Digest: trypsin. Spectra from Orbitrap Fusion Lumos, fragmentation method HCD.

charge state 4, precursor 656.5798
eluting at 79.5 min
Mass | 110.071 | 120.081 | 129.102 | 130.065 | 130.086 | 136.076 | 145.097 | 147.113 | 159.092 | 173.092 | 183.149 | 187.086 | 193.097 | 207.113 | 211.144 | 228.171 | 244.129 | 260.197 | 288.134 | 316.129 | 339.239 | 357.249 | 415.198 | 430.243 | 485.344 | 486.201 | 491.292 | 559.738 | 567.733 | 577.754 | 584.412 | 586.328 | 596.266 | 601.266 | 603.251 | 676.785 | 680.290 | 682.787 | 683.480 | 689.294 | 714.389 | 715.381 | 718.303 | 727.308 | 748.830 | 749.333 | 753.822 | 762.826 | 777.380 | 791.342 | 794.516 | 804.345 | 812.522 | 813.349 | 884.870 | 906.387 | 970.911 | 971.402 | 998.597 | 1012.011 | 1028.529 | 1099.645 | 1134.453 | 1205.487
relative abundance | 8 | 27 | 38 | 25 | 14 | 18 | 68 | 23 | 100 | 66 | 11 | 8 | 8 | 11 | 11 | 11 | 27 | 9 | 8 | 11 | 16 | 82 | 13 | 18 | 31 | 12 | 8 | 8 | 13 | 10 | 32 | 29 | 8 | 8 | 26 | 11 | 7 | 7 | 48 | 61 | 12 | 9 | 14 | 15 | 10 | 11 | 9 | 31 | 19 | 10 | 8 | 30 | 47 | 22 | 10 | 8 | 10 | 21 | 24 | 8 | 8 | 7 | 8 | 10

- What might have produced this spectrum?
  TAAYGHFGRDDADFTWEVVKPLK (0.99)

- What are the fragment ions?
  imm(H) at 110.071, imm(F) at 120.081, y(1)-H2O at 129.102, y(1)-NH3 at 130.086, imm(Y) at 136.076, a(2) at 145.097, y(1) at 147.113, imm(W) at 159.092, b(2) at 173.092, internal PL-CO at 183.149, internal PL at 211.144, internal VK at 228.171, b(3) at 244.129, y(2) at 260.197, internal TW at 288.134, internal WE at 316.129, y(3)-H2O at 339.239, y(3) at 357.249, internal WEV at 415.198, y(4) at 485.344, y(8)-NH3++ at 491.292, y(5) at 584.412, b(11)++ at 596.266, b(6) at 601.266, b(13)-H2O++ at 680.290, y(6) at 683.480, b(13)++ at 689.294, b(14)-H2O++ at 753.822, b(14)++ at 762.826, y(7)-H2O at 794.516, b(15)-H2O++ at 804.345, y(7) at 812.522, b(15)++ at 813.349, b(16)++ at 906.387, b(17)++ at 970.911, y(8) at 998.597, y(17)++ at 1012.011, y(9) at 1099.645

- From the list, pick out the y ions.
  y1, y2, y3, y4, y5, y6, y7, y8, y9 and y17.

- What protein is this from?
  S-adenosylmethionine synthase 4 (METK4, Q9LUT2), residues 365 to 387 (not unique: other genes encoding it, 1).

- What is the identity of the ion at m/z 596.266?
  Peak m/z 596.266 -> b(11)++: the first 11 residues (TAAYGHFGRDD), charge 2+.